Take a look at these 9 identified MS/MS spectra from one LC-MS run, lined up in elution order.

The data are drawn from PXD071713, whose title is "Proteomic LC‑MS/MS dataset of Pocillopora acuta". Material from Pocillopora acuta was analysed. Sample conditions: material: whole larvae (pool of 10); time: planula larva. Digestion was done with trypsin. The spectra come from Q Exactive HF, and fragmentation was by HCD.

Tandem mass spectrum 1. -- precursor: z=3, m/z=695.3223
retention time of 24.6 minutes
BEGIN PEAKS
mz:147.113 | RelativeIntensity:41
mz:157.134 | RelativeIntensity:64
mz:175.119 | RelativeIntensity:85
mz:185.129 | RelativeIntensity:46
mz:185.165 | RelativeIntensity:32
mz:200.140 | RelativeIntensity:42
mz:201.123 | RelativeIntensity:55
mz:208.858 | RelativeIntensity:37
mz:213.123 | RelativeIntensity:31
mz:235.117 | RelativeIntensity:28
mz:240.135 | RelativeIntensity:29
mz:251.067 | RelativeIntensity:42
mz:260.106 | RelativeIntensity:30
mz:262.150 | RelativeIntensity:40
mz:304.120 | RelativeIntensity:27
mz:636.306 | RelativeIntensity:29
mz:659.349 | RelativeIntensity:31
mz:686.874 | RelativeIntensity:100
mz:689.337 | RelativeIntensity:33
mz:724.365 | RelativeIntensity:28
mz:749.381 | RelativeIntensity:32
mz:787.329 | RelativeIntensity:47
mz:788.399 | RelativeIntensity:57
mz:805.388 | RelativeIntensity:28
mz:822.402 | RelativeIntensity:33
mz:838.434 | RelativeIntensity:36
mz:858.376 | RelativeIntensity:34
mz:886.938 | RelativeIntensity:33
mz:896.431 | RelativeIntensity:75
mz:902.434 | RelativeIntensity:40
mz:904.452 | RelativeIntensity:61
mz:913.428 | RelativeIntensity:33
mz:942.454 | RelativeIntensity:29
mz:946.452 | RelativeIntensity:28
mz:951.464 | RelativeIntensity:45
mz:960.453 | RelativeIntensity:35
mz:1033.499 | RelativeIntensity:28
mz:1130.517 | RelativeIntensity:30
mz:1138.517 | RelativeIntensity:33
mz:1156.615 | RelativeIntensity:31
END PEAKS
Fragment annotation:
- 175.119: y1
- 636.306: y5
- 749.381: y6
- 896.431: y7
- 1138.517: y9
- 805.388: y13 2+
- 260.106: b2
Peptide candidates:
1. MQTNDDKINQM[Oxidation]IQFADR	0.90

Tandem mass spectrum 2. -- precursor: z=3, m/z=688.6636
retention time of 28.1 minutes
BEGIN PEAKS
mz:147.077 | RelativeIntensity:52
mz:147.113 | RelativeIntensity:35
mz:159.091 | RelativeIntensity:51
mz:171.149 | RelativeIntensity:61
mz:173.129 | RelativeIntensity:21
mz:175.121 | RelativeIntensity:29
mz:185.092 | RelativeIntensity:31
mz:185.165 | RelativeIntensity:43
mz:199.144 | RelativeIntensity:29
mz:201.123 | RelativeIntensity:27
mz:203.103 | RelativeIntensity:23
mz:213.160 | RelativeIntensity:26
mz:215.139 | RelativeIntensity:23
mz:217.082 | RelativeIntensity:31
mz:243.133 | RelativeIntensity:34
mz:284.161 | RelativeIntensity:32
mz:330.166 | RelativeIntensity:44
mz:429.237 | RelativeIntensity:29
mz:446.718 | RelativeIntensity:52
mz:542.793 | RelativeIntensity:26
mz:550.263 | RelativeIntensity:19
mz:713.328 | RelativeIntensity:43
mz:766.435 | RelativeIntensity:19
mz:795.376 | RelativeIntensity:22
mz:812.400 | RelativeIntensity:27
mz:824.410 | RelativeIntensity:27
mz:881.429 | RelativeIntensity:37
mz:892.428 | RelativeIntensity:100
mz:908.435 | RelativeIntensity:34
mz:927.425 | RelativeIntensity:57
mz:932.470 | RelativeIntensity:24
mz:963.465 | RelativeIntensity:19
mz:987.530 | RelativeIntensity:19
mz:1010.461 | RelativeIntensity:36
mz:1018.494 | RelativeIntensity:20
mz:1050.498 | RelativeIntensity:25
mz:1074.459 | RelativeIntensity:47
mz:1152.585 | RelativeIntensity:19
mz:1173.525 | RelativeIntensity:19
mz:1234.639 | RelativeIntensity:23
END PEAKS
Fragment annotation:
- 175.121: y1
- 795.376: y7
- 892.428: y8
- 446.718: y8 2+
- 963.465: y9
- 1050.498: y10
- 213.160: b2
- 185.165: a2
- 159.091: imm W
Peptide candidates:
1. VLWQGSDDLSAPGPEHEAR	0.90

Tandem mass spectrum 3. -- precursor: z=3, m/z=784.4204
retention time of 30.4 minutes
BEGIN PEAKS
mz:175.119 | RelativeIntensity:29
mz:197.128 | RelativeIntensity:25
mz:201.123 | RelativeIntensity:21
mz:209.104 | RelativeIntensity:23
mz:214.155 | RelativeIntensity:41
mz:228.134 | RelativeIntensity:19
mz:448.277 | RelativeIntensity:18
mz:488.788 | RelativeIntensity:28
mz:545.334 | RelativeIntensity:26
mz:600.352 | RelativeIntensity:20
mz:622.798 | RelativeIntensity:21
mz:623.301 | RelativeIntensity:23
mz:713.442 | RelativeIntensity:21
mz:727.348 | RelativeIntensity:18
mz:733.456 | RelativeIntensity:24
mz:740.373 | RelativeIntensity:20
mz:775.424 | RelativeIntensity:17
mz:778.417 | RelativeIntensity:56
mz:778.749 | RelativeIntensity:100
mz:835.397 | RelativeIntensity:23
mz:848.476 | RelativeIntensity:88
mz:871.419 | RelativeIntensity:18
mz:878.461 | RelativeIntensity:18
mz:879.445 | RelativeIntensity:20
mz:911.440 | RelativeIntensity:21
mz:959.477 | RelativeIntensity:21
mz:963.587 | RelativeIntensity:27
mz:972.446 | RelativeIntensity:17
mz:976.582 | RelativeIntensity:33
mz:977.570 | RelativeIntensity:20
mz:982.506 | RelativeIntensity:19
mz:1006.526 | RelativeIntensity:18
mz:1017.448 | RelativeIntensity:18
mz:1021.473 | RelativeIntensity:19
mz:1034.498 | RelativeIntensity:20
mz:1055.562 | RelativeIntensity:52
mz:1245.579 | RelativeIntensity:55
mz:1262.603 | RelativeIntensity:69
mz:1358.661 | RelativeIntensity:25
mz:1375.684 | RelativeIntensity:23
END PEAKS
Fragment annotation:
- 448.277: y4
- 733.456: y7
- 848.476: y8
- 976.582: y9
- 488.788: y9 2+
- 545.334: y10 2+
- 1055.562: y18 2+
- 1034.498: b8
- 1262.603: b10
- 1375.684: b11
- 1017.448: b8-NH3
- 1245.579: b10-NH3
- 622.798: b10-H2O 2+
- 623.301: b10-NH3 2+
- 1358.661: b11-NH3
- 214.155: a2
- 778.417: parent-H2O 3+
- 778.749: parent-NH3 3+
- 201.123: internal IS
Peptide candidates:
1. QIDTYRQEIDIKDATISTLK	0.90

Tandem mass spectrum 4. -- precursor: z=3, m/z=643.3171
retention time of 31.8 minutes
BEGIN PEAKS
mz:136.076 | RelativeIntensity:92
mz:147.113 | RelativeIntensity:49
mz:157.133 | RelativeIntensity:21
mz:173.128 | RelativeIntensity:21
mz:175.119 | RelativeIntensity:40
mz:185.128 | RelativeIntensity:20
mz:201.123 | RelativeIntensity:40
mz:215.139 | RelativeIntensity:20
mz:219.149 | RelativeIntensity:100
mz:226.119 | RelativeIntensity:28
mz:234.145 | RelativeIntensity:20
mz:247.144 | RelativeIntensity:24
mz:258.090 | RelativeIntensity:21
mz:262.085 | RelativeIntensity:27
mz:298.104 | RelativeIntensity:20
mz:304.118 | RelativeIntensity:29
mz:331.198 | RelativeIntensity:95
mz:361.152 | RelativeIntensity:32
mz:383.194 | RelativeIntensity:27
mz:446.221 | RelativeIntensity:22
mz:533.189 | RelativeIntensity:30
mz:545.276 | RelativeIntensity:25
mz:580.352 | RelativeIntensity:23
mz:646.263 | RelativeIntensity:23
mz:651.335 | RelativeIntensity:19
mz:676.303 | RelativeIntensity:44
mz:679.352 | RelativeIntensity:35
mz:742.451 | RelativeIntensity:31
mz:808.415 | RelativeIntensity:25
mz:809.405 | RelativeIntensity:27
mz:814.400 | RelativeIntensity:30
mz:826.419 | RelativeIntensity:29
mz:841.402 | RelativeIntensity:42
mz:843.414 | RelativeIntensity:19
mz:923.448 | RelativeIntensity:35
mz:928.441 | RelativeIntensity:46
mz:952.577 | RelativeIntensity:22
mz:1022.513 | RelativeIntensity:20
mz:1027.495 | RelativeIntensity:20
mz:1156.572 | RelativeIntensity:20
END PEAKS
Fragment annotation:
- 147.113: y1
- 234.145: y2
- 331.198: y3
- 446.221: y4
- 808.415: y7
- 923.448: y8
- 841.402: y14 2+
- 247.144: b2
- 809.405: y14-CH4SO 2+
- 219.149: a2
- 646.263: internal PC[Carbamidomethyl]QM[Oxidation]L
- 136.076: imm Y
Peptide candidates:
1. FVPC[Carbamidomethyl]QM[Oxidation]LLDYAKDPSK	0.90

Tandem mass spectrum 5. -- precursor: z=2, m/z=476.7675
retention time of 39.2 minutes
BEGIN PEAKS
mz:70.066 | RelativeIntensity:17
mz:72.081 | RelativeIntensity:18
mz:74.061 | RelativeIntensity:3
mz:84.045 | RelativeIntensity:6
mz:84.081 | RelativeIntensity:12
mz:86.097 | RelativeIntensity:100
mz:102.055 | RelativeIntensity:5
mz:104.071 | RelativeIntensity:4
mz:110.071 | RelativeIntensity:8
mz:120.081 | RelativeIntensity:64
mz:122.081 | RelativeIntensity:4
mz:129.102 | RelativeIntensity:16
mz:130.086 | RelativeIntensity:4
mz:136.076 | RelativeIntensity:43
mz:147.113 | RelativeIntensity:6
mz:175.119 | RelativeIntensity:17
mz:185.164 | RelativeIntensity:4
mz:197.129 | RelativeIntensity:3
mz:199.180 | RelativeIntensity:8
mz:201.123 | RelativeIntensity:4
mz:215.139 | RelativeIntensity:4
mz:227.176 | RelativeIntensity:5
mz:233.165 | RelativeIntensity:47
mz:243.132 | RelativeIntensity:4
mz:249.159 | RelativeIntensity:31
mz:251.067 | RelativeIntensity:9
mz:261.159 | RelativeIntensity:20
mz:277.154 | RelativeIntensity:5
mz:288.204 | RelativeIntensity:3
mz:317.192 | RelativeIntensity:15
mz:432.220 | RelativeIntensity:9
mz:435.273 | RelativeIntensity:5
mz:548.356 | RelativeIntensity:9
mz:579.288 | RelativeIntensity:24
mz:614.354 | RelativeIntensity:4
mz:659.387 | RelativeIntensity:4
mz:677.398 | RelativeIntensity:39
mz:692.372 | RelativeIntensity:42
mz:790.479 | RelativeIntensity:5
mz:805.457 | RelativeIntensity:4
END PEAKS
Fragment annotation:
- 175.119: y1
- 317.192: y3
- 432.220: y4
- 579.288: y5
- 692.372: y6
- 805.457: y7
- 261.159: b2
- 233.165: a2
- 199.180: internal LL-CO
- 227.176: internal LL
- 86.097: imm L/I
- 120.081: imm F
Peptide candidates:
1. FLLFDAAR	0.99
Further peaks fit a co-eluting peptide: YIELFLR (2+), giving b2 277.154, y2 288.204, y3 435.273, y4 548.356, y5 677.398, y6 790.479

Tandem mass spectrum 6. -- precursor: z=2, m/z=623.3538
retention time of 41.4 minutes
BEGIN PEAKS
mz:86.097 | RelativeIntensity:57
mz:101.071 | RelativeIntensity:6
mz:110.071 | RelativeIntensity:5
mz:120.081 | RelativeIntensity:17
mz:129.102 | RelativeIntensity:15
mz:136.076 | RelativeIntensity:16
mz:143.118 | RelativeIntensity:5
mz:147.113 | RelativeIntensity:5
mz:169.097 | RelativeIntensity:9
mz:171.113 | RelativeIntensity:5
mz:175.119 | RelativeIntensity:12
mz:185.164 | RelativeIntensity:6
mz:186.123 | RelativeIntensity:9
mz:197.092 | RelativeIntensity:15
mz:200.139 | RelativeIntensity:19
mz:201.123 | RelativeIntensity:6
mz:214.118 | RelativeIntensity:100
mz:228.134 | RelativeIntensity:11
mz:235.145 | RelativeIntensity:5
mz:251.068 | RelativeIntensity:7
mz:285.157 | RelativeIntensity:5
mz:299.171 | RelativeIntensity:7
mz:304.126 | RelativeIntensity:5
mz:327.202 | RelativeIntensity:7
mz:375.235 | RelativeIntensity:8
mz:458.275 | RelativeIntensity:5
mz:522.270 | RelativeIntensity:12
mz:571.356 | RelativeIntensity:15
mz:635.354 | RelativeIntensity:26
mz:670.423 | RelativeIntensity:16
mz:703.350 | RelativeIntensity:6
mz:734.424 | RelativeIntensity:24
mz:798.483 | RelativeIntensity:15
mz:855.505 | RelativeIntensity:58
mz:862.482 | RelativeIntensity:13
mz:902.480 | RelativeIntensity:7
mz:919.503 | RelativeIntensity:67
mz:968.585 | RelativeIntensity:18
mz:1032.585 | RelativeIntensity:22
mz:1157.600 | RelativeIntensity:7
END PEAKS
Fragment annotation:
- 175.119: y1
- 375.235: y3
- 522.270: y4
- 635.354: y5
- 734.424: y6
- 862.482: y7
- 919.503: y8
- 1032.585: y9
- 214.118: b2
- 327.202: b3
- 458.275: y4-CH4SO
- 571.356: y5-CH4SO
- 670.423: y6-CH4SO
- 798.483: y7-CH4SO
- 855.505: y8-CH4SO
- 902.480: y8-NH3
- 968.585: y9-CH4SO
- 197.092: b2-NH3
- 186.123: a2
- 143.118: internal IG-CO
- 171.113: internal IG
- 200.139: internal NI-CO
- 201.123: internal SL
- 228.134: internal NI
- 285.157: internal NIG
- 299.171: internal IGQ
- 86.097: imm L/I
- 101.071: imm Q
Peptide candidates:
1. VNIGQVIM[Oxidation]SLR	0.99

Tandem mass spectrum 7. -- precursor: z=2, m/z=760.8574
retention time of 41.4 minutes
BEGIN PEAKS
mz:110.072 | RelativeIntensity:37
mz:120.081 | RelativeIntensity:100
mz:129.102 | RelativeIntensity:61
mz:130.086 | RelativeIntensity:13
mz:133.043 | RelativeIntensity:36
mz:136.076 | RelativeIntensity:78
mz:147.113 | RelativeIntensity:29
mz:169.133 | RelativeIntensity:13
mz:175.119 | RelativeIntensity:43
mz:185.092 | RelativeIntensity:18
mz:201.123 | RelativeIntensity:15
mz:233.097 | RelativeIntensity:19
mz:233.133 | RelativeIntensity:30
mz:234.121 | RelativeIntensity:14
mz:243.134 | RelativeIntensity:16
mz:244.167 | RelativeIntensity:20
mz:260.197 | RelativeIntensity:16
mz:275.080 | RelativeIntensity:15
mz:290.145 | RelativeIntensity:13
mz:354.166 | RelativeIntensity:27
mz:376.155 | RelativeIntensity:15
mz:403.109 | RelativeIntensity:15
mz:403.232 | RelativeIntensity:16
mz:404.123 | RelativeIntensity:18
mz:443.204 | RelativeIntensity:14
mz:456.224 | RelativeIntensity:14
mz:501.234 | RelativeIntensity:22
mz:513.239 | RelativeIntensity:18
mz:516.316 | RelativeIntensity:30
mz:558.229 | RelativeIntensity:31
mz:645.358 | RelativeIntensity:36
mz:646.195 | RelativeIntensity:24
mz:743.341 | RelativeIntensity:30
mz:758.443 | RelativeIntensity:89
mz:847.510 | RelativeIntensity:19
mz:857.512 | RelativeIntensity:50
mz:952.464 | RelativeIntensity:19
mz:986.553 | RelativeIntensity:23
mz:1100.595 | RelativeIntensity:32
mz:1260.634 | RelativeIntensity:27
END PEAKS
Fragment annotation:
- 175.119: y1
- 290.145: y2
- 403.232: y3
- 516.316: y4
- 645.358: y5
- 758.443: y6
- 857.512: y7
- 986.553: y8
- 1100.595: y9
- 1260.634: y10
- 403.109: b3-H2O
- 646.195: b5-H2O
- 233.097: a2
- 404.123: internal C[Carbamidomethyl]NE
- 133.043: imm C(cam)
Peptide candidates:
1. EMC[Carbamidomethyl]NEVLELIDR	0.99

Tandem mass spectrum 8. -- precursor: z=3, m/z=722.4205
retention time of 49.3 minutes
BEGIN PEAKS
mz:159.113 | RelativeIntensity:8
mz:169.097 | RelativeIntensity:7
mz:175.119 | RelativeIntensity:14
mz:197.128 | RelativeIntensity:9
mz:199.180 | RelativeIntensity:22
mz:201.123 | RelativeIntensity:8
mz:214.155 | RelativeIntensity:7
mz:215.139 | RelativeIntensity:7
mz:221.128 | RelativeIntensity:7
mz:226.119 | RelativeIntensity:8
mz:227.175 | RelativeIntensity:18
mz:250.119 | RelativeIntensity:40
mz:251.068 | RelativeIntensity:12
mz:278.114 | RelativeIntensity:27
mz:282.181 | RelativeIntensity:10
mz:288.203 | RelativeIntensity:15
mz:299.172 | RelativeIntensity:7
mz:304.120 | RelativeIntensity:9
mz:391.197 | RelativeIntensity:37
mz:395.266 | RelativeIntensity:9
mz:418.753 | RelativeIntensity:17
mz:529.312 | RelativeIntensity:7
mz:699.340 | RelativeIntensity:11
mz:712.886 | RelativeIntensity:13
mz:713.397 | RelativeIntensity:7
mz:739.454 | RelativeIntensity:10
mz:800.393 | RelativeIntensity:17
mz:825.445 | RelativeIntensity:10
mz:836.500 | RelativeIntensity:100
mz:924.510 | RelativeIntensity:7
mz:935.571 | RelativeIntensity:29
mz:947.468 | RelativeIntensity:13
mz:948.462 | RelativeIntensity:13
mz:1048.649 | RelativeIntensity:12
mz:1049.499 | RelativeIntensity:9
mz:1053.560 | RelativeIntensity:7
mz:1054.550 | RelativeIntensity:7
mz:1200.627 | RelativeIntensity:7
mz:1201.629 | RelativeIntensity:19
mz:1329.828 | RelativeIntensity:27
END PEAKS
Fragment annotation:
- 175.119: y1
- 529.312: y4
- 739.454: y6
- 836.500: y7
- 418.753: y7 2+
- 935.571: y8
- 1048.649: y9
- 1329.828: y12
- 278.114: b2
- 391.197: b3
- 250.119: a2
- 169.097: internal PA
- 197.128: internal VP
- 199.180: internal LI-CO
- 227.175: internal LI
- 282.181: internal PAL
- 299.172: internal IAN
- 395.266: internal PALI
Peptide candidates:
1. NYLIANFPALIVPPLPEKR	0.99

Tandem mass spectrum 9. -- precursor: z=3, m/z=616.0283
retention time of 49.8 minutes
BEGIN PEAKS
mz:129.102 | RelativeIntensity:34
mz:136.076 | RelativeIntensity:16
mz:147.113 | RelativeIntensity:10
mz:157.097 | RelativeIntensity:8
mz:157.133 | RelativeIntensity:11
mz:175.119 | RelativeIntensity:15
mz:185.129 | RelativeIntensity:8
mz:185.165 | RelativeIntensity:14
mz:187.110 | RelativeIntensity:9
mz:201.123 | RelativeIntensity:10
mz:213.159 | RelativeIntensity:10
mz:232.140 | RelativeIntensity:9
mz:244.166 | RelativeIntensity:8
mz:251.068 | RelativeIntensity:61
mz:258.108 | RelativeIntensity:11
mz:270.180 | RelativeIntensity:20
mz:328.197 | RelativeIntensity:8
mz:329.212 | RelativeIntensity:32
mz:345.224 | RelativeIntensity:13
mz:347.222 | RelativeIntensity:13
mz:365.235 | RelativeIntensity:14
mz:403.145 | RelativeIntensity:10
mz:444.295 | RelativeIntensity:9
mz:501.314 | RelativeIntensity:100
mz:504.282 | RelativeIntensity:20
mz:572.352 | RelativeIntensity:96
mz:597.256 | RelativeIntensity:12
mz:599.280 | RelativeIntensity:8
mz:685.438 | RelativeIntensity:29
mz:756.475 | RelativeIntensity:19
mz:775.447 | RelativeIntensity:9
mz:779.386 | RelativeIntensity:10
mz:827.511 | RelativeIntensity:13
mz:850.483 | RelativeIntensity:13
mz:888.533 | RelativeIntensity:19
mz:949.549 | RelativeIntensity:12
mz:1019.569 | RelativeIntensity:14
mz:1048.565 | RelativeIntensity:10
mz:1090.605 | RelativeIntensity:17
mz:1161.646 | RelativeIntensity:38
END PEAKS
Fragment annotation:
- 175.119: y1
- 232.140: y2
- 345.224: y3
- 444.295: y4
- 501.314: y5
- 572.352: y6
- 685.438: y7
- 756.475: y8
- 827.511: y9
- 157.097: b2
- 270.180: b3
- 775.447: b8
- 888.533: b9
- 1019.569: b10
- 1090.605: b11
- 1161.646: b12
- 328.197: y3-NH3
- 129.102: a2
- 157.133: internal AL-CO
- 185.129: internal AL
- 185.165: internal VI-CO
- 213.159: internal VI
Peptide candidates:
1. GVIIPHSALMAAIAGVIGR	0.99